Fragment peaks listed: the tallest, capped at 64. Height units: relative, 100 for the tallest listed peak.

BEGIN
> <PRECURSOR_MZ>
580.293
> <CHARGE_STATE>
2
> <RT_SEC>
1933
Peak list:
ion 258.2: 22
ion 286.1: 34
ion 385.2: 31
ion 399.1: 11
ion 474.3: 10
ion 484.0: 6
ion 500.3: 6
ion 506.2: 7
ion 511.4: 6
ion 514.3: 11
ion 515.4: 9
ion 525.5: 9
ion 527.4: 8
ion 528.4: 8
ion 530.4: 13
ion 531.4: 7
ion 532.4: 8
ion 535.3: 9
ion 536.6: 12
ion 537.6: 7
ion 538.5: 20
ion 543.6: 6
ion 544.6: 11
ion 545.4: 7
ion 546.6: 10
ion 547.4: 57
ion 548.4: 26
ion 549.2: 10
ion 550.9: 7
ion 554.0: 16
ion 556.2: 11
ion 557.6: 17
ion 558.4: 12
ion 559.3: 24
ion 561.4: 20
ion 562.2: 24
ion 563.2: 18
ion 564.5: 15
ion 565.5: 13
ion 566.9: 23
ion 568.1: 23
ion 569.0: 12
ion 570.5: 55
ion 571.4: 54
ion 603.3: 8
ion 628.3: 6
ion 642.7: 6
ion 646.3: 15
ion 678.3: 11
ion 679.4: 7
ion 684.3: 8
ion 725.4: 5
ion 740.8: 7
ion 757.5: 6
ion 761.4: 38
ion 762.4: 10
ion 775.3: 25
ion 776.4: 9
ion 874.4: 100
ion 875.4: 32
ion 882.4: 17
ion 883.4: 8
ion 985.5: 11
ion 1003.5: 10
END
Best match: [Carbamidomethyl]-VELDNM[Oxidation]PLR
Reliability: likely, 70%
Measured neutral mass: 1158.571 Da
Ion assignments: 258.2 (a2), 286.1 (b2), 385.2 (y3), 399.1 (b3), 514.3 (b4), 532.4 (y4), 628.3 (b5), 646.3 (y5), 757.5 (b6-18), 761.4 (y6), 762.4 (y6 isotope), 775.3 (b6), 776.4 (b6 isotope), 874.4 (y7), 875.4 (y7 isotope), 985.5 (b8), 1003.5 (y8)

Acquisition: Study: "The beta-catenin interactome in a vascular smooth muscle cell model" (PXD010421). This one is from Rattus norvegicus. The sample: strain: A10 (ATCC CRL-1476); material: aortic vascular smooth muscle cells; medium: high glucose DMEM with 10% fetal bovine serum; treatment: anti-beta-catenin antibody pull-down; extract: immunoprecipitate eluate. The protease used was trypsin. The spectra come from LTQ Orbitrap Elite, and fragmentation was by CID. Expect fragment mass errors of up to 0.5 m/z.